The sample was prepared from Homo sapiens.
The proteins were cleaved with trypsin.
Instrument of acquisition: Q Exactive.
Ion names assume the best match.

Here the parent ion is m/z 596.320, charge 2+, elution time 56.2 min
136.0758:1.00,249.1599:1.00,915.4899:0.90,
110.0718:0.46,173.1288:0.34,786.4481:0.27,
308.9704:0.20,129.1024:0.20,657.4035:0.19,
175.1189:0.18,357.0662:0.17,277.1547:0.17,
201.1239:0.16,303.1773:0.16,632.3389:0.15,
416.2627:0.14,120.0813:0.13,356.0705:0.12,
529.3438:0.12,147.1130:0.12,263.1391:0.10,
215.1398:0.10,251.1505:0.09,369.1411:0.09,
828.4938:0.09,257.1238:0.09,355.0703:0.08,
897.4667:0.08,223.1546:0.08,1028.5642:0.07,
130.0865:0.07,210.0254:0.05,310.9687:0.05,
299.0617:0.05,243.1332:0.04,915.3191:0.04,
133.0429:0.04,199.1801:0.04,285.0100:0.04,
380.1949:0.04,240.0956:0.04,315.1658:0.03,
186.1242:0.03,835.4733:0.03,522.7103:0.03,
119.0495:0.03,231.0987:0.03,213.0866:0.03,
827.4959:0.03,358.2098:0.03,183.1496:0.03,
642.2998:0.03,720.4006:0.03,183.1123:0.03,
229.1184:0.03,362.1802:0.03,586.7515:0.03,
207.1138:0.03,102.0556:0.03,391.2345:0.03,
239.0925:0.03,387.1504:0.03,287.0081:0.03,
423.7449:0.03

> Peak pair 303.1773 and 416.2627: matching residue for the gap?
With a residue mass of 113.0841, leucine or isoleucine (L/I) matches the gap of 113.0854.

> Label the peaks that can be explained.
136.0758 -> immonium Y, 249.1599 -> a2, 915.4899 -> y7, 786.4481 -> y6, 657.4035 -> y5, 175.1189 -> y1, 277.1547 -> b2, 303.1773 -> y2, 416.2627 -> y3, 529.3438 -> y4, 215.1398 -> int IE-CO, 369.1411 -> int EEQ-H2O, 1028.5642 -> y8, 243.1332 -> int IE, 102.0556 -> immonium E, 387.1504 -> int EEQ

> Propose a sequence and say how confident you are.
YIEEQLLQR (0.99)

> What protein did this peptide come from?
ADP-ribosylation factor-like protein 2-binding protein (ARL2BP, Q9Y2Y0), residues 76 to 84.

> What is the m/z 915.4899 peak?
You are looking at y7 at m/z 915.4899, which corresponds to the last 7 residues (EEQLLQR), charge 1+.